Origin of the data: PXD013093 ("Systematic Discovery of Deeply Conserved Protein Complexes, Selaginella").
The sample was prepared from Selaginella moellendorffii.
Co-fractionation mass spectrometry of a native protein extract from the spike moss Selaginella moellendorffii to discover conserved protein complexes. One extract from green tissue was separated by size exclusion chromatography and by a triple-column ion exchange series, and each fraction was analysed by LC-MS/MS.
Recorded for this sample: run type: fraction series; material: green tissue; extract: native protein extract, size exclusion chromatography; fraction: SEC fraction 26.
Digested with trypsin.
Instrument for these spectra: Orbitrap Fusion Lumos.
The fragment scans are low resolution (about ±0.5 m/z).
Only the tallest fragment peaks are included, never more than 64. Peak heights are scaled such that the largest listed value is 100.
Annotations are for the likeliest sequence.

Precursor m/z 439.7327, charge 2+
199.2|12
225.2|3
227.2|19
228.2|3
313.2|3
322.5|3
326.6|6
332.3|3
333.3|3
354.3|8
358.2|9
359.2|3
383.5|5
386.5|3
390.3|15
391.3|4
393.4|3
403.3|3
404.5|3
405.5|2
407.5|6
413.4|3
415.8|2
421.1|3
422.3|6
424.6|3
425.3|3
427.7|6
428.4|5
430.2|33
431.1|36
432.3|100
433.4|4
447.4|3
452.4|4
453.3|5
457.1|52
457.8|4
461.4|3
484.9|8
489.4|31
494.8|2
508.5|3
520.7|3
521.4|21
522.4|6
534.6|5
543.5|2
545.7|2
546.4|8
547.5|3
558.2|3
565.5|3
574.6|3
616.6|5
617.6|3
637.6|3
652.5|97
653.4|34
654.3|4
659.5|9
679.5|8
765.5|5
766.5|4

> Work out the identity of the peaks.
m/z 333.3: y3+
m/z 390.3: y4+
m/z 521.4: y5+
m/z 652.5: y6+
m/z 765.5: y7+
m/z 227.2: b2+
m/z 358.2: b3+
m/z 489.4: b4+
m/z 546.4: b5+
m/z 199.2: a2+
m/z 431.1: p-H2O++
m/z 359.2: b3+ iso1
m/z 391.3: y4+ iso1
m/z 522.4: y5+ iso1
m/z 547.5: b5+ iso1
m/z 653.4: y6+ iso1

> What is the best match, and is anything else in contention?
ILMMGGTR 0.99

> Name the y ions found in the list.
y3, y4, y5, y6 and y7.

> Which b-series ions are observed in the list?
b2, b3, b4 and b5.